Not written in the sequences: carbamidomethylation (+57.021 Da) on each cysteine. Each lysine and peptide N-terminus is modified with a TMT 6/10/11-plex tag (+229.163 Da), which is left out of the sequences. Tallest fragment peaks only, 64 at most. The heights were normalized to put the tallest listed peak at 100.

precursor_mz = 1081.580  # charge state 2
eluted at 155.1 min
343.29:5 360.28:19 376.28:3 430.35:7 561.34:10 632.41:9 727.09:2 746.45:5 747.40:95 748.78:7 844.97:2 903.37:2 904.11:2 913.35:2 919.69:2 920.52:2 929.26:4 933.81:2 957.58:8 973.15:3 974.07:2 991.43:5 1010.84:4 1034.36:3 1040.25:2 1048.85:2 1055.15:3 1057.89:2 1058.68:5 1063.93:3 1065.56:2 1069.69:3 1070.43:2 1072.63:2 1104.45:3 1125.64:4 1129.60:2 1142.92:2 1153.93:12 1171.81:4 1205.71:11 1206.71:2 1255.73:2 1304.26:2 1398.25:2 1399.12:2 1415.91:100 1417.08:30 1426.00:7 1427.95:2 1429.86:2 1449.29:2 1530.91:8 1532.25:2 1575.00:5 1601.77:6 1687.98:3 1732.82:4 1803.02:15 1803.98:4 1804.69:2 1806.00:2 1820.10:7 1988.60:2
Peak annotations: b1 at 343.29, y3 at 360.28, b2 at 430.35, b3 at 561.34, b4 at 632.41, b5 at 747.40, b7 at 957.58, y8 at 991.43, b8 at 1058.68, b9 at 1171.81, y10 at 1205.71, y10 isotope at 1206.71, y12 at 1415.91, y12 isotope at 1417.08, y13 at 1530.91, b12 at 1575.00, y14 at 1601.77, b13 at 1687.98, y15 at 1732.82, b14 at 1803.02, b14 isotope at 1803.98, y16 at 1820.10
Candidates:
#1 LSMADPITIQQFLDGQR - 99%
Modifications: only the fixed ones | Backbone bonds with an ion: 11 of 16 | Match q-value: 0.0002 | Species: Paratrimastix pyriformis

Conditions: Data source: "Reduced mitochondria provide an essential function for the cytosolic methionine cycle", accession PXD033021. The sample was prepared from Paratrimastix pyriformis. Sample details: material: cells; tmt channels: differential centrifugation subcellular fractions (LOPIT). The proteins were cleaved with trypsin. Spectra were recorded on Orbitrap Fusion using CID fragmentation. Expect fragment mass errors of up to 0.5 m/z.